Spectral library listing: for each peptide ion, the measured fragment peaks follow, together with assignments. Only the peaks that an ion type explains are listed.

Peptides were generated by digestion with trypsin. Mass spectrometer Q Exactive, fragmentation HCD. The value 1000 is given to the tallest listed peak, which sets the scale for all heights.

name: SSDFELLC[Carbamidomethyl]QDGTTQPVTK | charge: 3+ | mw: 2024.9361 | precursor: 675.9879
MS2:
444.282 : 1000 <y4>
248.160 : 471 <y2>
277.118 : 355 <int. FE>
290.098 : 339 <b3>
272.088 : 290 <b3-H2O>
235.108 : 264 <int. DF-CO>
289.096 : 221 <int. C[Carbamidomethyl]Q>
946.483 : 182 <y9>
392.145 : 179 <int. DFE>
274.122 : 175 <int. LC[Carbamidomethyl]>
263.103 : 162 <int. DF>
404.123 : 159 <int. C[Carbamidomethyl]QD>
673.388 : 145 <y6>
175.071 : 144 <b2>
390.202 : 141 <int. FEL>
831.456 : 140 <y8>
147.077 : 133 <a2>
147.113 : 128 <y1>
157.061 : 121 <b2-H2O>
298.176 : 119 <int. PVT>
169.133 : 117 <int. PV-CO>
679.294 : 116 <b6>
555.314 : 107 <y5-NH3>
566.209 : 106 <b5>
548.200 : 104 <b5-H2O>
243.134 : 103 <int. EL>
197.129 : 100 <int. PV>
230.114 : 99 <int. TQ>
249.124 : 91 <int. FE-CO>
230.150 : 83 <y2-H2O>
215.139 : 78 <int. EL-CO>
661.284 : 74 <b6-H2O>
928.476 : 71 <y9-H2O>
554.330 : 64 <y5-H2O>
409.172 : 62 <a4>
505.230 : 62 <int. DFEL>
426.272 : 60 <y4-H2O>
244.093 : 60 <int. QD>
347.229 : 58 <y3>
608.786 : 56 <y11-H2O++>
572.342 : 53 <y5>
774.438 : 52 <y7>
1074.541 : 51 <y10>
479.178 : 50 <int. SDFE>
813.447 : 49 <y8-H2O>
437.167 : 49 <b4>
246.127 : 48 <int. LC[Carbamidomethyl]-CO>
350.135 : 47 <int. SDF>
201.124 : 47 <int. VT>
528.770 : 44 <y10-H2O++>
Confidence: 99%